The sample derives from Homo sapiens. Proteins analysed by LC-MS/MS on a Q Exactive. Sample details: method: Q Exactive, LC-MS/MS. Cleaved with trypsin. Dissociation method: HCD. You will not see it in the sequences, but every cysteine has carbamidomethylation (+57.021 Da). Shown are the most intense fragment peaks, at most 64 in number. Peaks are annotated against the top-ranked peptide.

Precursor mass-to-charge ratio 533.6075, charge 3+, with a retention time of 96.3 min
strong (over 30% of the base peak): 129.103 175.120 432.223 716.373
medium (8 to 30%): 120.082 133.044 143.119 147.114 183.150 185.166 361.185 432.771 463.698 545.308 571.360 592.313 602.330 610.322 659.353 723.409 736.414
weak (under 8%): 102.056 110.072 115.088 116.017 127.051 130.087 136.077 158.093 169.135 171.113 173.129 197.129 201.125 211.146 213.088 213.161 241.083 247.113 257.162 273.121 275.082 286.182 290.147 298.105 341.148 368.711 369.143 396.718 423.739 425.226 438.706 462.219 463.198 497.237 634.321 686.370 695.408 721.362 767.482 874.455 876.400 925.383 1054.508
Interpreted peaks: {"175.120": "y1", "290.147": "y2", "361.185": "y3", "432.223": "y4", "545.308": "y5", "602.330": "y6", "659.353": "y7", "716.373": "y8", "876.400": "y9", "438.706": "y9^2", "241.083": "b2", "298.105": "b3", "369.143": "b4", "497.237": "b5", "610.322": "b6", "723.409": "b7", "1054.508": "b11", "158.093": "y1-17", "273.121": "y2-17", "592.313": "b6-18", "462.219": "b9-17^2", "213.088": "a2", "341.148": "a4", "143.119": "int. GI-28", "171.113": "int. GI", "257.162": "int. GAK", "275.082": "int. CGG", "102.056": "imm E", "133.044": "imm C(cam)"}
Leading candidate: [Gln->pyro-Glu]-QEGAKLLCGGGIAADR (confidence 0.99)
Mods: cyclisation to pyroglutamate on the N-terminus
Chemical formula: C66H111N21O23S
Monoisotopic mass: 1597.7882 Da
Precursor mass error: +7.8 ppm
Matched intensity: 61%
Bonds covered: 14 of 15
Protein: Aldehyde dehydrogenase, mitochondrial (ALDH2, P05091)
Taxon: Homo sapiens
Precursor neutral mass: 1597.801 Da
Order not shown by the fragments: Q1-E2